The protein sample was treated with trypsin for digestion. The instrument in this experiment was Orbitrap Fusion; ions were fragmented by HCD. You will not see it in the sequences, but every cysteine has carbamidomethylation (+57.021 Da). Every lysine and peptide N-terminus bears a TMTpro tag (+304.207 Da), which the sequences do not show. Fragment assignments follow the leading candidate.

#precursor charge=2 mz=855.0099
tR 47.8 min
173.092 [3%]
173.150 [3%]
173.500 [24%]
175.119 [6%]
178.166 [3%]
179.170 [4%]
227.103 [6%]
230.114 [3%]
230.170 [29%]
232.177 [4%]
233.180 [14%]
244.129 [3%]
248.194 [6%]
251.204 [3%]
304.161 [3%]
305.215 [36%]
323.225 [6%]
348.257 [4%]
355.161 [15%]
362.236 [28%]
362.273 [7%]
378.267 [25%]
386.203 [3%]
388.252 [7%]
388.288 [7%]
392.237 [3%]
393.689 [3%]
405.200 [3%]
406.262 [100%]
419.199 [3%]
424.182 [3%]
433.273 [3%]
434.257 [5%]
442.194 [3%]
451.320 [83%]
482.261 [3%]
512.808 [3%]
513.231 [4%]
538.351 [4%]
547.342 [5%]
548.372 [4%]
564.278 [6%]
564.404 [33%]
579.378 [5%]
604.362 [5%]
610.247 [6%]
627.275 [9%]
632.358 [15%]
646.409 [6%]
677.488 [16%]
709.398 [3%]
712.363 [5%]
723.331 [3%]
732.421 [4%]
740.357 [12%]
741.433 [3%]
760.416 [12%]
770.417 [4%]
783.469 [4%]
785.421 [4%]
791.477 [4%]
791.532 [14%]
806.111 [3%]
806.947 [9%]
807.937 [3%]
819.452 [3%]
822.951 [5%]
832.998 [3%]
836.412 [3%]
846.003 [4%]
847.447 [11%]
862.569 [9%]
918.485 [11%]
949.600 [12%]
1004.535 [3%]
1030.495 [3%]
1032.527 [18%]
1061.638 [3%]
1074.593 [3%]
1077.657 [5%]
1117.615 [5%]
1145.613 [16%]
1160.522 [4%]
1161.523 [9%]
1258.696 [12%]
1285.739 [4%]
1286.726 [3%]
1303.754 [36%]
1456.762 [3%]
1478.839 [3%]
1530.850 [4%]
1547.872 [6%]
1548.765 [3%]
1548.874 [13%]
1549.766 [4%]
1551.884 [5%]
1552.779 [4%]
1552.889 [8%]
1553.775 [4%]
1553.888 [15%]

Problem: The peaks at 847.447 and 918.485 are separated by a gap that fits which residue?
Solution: The step is 71.038; alanine (A) has residue mass 71.037 and matches it.

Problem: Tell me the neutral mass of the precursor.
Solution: (m/z − 1.00728) × 2 = 1708.005 Da.

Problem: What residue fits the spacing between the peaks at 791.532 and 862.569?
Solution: The spacing of 71.037 matches alanine (A), whose residue mass is 71.037.

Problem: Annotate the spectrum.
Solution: 451.320 [y1], 564.404 [y2], 677.488 [y3], 791.532 [y4], 862.569 [y5], 949.600 [y6], 1077.657 [y7], 1303.754 [y9], 406.262 [b1], 632.358 [b3], 760.416 [b4], 847.447 [b5], 918.485 [b6], 1032.527 [b7], 1145.613 [b8], 1258.696 [b9], 1285.739 [y9-H2O], 1286.726 [y9-NH3], 378.267 [a1], 604.362 [a3], 732.421 [a4], 819.452 [a5], 1004.535 [a7], 1117.615 [a8], 846.003 [prec-H2O++], 227.103 [int. PE], 355.161 [int. PEQ], 386.203 [int. SANL], 442.194 [int. PEQS], 513.231 [int. PEQSA], 627.275 [int. PEQSAN], 305.215 [intact tag]

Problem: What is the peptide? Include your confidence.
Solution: {"TPEQSANLLK": "99%"}

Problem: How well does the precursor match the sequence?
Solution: Calculated m/z 855.0081 implies an error of +2.1 ppm.

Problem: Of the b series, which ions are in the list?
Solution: b1, b3, b4, b5, b6, b7, b8 and b9.